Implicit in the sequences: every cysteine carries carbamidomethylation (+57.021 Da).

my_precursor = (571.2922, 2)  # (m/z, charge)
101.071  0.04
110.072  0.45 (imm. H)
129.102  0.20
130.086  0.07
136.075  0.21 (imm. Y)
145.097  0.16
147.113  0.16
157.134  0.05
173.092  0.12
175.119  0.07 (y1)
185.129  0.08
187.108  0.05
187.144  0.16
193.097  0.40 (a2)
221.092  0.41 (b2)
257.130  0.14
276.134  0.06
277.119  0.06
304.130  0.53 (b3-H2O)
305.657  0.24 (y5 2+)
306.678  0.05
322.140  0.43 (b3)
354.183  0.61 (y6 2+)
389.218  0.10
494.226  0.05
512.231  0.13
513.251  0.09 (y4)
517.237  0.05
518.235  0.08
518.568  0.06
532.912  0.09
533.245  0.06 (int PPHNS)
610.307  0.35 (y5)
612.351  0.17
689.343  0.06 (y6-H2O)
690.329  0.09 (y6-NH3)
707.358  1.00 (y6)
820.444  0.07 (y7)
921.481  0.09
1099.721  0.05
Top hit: GYTLPPHNSR
Probability correct: 0.99
Cleavages seen: 6 of 9
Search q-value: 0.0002
Order not shown by the fragments: G1-Y2, H7-S9

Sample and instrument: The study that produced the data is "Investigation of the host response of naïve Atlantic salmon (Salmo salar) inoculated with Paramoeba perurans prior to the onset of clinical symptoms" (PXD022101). Derived from Salmo salar. The sample was digested using trypsin. Instrument: Q Exactive (fragmentation by HCD).